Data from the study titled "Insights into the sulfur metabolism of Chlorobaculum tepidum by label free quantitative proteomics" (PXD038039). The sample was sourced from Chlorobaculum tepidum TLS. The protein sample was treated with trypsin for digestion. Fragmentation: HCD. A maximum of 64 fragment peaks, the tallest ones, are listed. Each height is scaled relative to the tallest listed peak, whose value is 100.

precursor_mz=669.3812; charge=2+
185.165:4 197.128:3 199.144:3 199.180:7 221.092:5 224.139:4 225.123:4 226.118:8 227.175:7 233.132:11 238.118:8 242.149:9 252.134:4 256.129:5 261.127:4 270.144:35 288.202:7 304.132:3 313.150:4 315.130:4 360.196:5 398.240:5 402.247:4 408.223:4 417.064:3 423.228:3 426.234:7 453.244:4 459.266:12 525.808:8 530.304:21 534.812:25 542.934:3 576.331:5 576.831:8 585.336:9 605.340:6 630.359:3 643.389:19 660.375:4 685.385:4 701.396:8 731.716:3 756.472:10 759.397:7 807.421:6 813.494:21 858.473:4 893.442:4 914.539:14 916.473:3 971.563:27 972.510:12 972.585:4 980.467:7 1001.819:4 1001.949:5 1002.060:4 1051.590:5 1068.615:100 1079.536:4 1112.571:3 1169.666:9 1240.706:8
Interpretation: PATPGTGLIAGGAVR
Match confidence: very strong, 99%
Other candidates: none in contention
Chemical formula: C58H100N18O18; Calculated mass: 1336.7463 Da; Error: +1.2 ppm; Share of listed intensity explained: 69%; Cleavages seen: 11 of 14; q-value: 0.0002; Protein match: Small ribosomal subunit protein uS5 (rpsE, Q8KAI8); Location: 103-117
What each peak is:
int(LI-CO)	199.18
int(LI)	227.18
int(TPG-H2O)	238.12
a(3)	242.15
b(3)-H2O	252.13
int(TPG)	256.13
b(3)	270.14
int(PGTG)	313.15
y(4)	402.25
int(PGTGL)	426.23
y(5)	459.27
y(12)-H2O++	525.81
y(6)	530.30
y(12)++	534.81
y(13)-H2O++	576.33
y(13)-H2O++ iso1	576.83
y(13)++	585.34
y(7)	643.39
precursor-H2O++	660.38
y(8)	756.47
y(9)	813.49
y(10)	914.54
y(11)	971.56
y(12)-NH3	1051.59
y(12)	1068.62
y(13)	1169.67
y(14)	1240.71